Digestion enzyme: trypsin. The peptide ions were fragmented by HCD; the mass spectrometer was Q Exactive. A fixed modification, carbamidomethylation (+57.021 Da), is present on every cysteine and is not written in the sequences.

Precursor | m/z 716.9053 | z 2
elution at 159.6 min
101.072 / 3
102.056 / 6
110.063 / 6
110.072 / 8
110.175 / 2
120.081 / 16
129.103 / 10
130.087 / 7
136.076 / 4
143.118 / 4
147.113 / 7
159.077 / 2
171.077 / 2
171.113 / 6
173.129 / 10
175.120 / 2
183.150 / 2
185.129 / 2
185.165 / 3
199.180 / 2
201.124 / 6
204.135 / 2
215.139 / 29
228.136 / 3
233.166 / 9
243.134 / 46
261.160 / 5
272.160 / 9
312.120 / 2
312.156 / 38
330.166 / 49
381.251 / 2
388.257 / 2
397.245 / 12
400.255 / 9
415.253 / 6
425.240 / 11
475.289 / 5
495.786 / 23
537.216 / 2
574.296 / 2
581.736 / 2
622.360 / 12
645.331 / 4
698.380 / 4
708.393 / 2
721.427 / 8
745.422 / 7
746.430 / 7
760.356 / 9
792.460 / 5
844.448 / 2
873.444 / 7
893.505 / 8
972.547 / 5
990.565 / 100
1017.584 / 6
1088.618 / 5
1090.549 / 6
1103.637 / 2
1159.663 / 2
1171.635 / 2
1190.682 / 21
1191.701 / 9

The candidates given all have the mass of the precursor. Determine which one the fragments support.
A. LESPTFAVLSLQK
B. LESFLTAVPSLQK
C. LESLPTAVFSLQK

The answer is LESLPTAVFSLQK, option C. Series b and y, matched ions: 7 for A, 7 for B and 12 for C.

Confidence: 99%
Fragment annotation:
- 147.11: y(1)+
- 388.26: y(3)+
- 475.29: y(4)+
- 622.36: y(5)+
- 721.43: y(6)+
- 792.46: y(7)+
- 893.51: y(8)+
- 990.57: y(9)+
- 495.79: y(9)++
- 1190.68: y(11)+
- 243.13: b(2)+
- 330.17: b(3)+
- 129.10: y(1)-H2O+
- 130.09: y(1)-NH3+
- 972.55: y(9)-H2O+
- 312.16: b(3)-H2O+
- 425.24: b(4)-H2O+
- 215.14: a(2)+
- 708.39: precursor-NH3++
- 143.12: AV-CO internal
- 171.11: AV internal
- 173.13: SL-CO internal
- 201.12: SL internal
- 272.16: TAV internal
- 101.07: immonium Q
- 102.06: immonium E
- 120.08: immonium F
Likely interfering peptide: MPPYDEETQAIIDAAQEAR, 3+, precursor 716.67. Ions: y(1)+ 175.12, y(5)+ 574.30, y(6)+ 645.33, y(7)+ 760.36, y(8)+ 873.44